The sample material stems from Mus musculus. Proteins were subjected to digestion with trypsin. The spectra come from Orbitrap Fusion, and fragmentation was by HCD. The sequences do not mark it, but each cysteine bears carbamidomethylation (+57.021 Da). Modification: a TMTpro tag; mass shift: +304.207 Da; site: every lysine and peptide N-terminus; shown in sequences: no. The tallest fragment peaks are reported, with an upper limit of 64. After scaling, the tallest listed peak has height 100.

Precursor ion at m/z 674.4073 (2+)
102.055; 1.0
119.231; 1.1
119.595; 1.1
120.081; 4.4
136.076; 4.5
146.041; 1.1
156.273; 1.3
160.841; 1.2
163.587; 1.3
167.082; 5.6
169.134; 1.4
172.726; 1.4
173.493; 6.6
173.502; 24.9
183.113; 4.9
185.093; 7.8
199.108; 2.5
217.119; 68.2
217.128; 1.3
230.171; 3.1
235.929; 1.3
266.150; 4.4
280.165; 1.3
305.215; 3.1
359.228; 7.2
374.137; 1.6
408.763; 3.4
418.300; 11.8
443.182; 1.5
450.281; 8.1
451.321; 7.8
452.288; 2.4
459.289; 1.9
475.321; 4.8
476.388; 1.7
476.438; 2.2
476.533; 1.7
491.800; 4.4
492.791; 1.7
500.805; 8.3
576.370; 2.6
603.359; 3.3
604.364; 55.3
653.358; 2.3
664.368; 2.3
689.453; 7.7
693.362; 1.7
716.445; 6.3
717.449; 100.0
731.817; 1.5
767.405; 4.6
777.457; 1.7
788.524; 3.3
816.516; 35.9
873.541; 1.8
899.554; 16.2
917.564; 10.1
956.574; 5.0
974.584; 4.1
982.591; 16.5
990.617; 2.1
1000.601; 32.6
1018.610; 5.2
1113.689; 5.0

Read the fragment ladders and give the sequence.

The precursor ion at m/z 674.4073 carries charge 2+, so its neutral mass is 1346.800 Da.

Stepping through the b ions from the N-terminus, beginning from a proton (1.007):
b1 418.300: +417.293 = L/I with the terminal +304.21
b2 475.321: +57.021 = G
b3 604.364: +129.043 = E
b4 717.449: +113.085 = L/I
b5 816.516: +99.067 = V
b6 917.564: +101.048 = T
b7 1018.610: +101.046 = T
Gap between the last b ion and the whole peptide (MH+, less water): 311.19 = a gap (residues unknown)

Partial sequence: LGELVTT[311.19]. Leu and Ile weigh the same, so both are written L.

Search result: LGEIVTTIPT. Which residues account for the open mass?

311.19 Da is IPT, whose residues add up to 311.185.
Peptide mass: 1346.798 Da (calculated).

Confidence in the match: confident
Fragment assignments: 717.449 is b4+, 217.119 is y2+, 604.364 is b3+, 816.516 is b5+, 1000.601 is b7-H2O+, 899.554 is b6-H2O+, 418.300 is b1+, 917.564 is b6+, 689.453 is a4+, 1018.610 is b7+, 1113.689 is b8-H2O+, 475.321 is b2+, 788.524 is a5+, 305.215 is cleaved tag, 576.370 is a3+, 199.108 is y2-H2O+, 990.617 is a7+, 102.055 is y1-H2O+